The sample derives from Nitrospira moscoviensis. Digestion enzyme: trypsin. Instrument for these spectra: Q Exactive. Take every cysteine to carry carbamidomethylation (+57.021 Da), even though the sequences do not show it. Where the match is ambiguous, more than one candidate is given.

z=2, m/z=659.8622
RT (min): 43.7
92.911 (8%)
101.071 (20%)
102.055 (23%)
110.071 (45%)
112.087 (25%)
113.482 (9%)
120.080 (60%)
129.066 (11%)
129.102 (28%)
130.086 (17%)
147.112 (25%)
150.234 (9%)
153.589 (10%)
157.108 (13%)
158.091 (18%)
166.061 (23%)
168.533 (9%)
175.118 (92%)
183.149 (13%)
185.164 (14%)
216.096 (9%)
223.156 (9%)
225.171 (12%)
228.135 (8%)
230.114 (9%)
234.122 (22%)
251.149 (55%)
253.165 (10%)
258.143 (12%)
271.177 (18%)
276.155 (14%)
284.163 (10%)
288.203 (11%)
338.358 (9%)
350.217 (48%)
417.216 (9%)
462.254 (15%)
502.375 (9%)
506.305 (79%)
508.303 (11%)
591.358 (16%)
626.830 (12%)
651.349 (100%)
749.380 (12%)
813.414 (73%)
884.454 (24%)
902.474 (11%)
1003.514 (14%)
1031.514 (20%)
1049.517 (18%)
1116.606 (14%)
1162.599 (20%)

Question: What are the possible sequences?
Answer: RLNISNDAFIR
Probability: 0.99
Also possible: none close

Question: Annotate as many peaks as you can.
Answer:
175.118: y1
288.203: y2
506.305: y4
1049.517: y9
1162.599: y10
813.414: b7
884.454: b8
1031.514: b9
157.108: y1-H2O
158.091: y1-NH3
271.177: y2-NH3
253.165: b2-NH3
284.163: b5-NH3^2
651.349: prec-NH3^2
112.087: immonium R-NH3
120.080: immonium F

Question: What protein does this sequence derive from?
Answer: Methionine--tRNA ligase (metG, A0A0K2GGT8), residues 86 to 96.

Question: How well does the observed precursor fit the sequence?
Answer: Calculation gives m/z 659.8649, hence an error of -4.2 ppm.